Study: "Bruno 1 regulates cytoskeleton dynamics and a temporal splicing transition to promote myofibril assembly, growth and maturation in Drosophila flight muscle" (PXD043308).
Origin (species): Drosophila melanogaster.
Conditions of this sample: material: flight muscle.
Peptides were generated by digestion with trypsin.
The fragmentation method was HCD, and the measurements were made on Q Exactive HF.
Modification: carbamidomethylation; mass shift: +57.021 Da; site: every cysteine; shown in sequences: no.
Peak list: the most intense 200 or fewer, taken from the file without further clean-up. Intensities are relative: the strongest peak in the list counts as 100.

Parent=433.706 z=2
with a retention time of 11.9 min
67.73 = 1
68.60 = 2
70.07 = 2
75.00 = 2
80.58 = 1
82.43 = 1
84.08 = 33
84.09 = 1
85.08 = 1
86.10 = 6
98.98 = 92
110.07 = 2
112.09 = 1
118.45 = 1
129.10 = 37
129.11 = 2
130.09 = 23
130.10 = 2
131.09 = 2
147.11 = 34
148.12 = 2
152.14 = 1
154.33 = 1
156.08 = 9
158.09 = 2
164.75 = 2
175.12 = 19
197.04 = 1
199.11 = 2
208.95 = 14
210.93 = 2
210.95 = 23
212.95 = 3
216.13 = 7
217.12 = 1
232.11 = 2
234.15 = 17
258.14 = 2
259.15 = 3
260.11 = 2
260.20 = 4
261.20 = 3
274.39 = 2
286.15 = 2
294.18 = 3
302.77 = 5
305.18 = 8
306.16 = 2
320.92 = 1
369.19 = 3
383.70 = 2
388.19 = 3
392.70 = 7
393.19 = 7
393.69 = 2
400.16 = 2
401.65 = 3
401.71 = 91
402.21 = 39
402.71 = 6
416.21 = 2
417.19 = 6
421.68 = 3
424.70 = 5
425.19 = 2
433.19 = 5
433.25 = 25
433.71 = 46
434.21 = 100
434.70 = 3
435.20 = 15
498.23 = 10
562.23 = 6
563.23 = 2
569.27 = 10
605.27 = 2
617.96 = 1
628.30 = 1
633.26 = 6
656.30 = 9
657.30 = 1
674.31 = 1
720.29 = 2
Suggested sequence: RM(+15.99)EEASK
Confidence: 85%
PTMs: oxidation on M2; Elemental formula: C33H59N11O14S; Monoisotopic mass: 865.3964 Da; Intensity explained: 50%; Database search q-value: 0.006; Stretches of unproven order: R1-E4
Assigned peaks:
147.11 y1 +K
234.15 y2 +S
305.18 y3 +A
562.23 b4
633.26 b5 +A
720.29 b6 +S
129.10 y1-H2O
130.09 y1-NH3
216.13 y2-H2O
217.12 y2-NH3
416.21 y4-H2O
417.19 y4-NH3
369.19 b3-CH4SO
498.23 b4-CH4SO
569.27 b5-CH4SO
656.30 b6-CH4SO
129.11 a1
605.27 a5
401.71 parent-CH4SO++
424.70 parent-H2O++
425.19 parent-NH3++
433.71 parent++
84.08 immonium K-NH3
112.09 immonium R-NH3
85.08 immonium K-NH3 isotope
130.10 y1-H2O isotope
131.09 y1-NH3 isotope
148.12 y1 isotope
402.21 parent-CH4SO++ isotope
563.23 b4 isotope